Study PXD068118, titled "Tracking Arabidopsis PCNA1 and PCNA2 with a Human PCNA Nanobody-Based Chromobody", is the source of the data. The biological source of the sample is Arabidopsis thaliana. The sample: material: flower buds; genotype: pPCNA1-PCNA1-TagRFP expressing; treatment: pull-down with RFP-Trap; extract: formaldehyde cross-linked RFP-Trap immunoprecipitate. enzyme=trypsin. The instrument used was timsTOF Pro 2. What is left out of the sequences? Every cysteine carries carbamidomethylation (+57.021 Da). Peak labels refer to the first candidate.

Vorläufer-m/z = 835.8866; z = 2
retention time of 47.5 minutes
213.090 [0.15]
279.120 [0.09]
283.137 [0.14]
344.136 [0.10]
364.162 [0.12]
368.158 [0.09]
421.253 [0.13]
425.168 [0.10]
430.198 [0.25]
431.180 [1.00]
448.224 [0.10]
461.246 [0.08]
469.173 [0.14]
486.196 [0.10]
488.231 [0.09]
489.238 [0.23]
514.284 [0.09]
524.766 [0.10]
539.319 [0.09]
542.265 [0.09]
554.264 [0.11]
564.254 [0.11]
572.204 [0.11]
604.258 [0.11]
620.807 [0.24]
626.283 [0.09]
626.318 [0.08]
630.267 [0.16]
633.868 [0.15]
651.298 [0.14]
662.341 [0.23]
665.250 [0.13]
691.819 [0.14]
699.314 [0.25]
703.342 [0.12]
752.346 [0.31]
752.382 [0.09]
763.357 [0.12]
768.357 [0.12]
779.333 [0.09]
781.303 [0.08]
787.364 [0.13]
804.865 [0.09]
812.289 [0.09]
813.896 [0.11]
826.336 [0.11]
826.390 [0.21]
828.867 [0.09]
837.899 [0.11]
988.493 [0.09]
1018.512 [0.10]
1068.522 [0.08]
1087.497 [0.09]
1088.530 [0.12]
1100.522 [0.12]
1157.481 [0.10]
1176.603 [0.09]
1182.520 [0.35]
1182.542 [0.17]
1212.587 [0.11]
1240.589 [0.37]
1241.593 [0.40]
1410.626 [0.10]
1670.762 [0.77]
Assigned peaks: y4 = 431.18, y11 = 1182.52, y13 = 1410.63, y14++ = 779.33, b4 = 489.24, b5 = 604.26, b10++ = 564.25, b11 = 1240.59, b11++ = 620.81, a11 = 1212.59, prec = 1670.76, HLGI internal = 421.25, b11 13C = 1241.59
Proposed sequence: LM[+15.9949]DIDSEHLGIPDAE
Estimated probability: 0.45
Measured neutral mass: 1669.759 Da